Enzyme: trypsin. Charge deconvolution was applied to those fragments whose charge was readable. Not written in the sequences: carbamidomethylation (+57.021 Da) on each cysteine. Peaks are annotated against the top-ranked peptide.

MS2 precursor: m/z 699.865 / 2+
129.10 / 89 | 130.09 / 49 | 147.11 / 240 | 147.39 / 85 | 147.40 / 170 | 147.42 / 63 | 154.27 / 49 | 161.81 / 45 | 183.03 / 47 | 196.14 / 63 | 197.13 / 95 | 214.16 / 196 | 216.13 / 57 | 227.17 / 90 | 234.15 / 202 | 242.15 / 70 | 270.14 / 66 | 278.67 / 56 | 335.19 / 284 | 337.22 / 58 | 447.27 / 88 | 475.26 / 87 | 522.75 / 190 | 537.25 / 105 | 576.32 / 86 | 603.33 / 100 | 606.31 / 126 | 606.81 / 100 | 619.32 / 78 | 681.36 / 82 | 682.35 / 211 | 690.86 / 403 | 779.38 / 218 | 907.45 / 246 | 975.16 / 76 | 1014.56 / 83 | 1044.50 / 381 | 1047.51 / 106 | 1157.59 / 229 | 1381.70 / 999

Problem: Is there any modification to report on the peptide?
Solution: None.

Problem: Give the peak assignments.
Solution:
147.11 y1
234.15 y2
335.19 y3
537.25 y5
779.38 y7
907.45 y8
1044.50 y9
522.75 y9++
1157.59 y10
242.15 b2
475.26 b8++
129.10 y1-H2O
130.09 y1-NH3
216.13 y2-H2O
337.22 b3-H2O
603.33 b5-NH3
1047.51 b9-NH3
214.16 a2
690.86 precursor-H2O++
227.17 int. LL

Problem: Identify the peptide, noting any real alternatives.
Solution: QLLHQLESDTSK
Probability correct: 99%
Next best: none found

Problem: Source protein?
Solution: HECT-type E3 ubiquitin transferase (LOC113492745, A0A7E5VD20, Trichoplusia ni), residues 922 to 933.

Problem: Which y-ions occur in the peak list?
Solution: y1, y2, y3, y5, y7, y8, y9 and y10.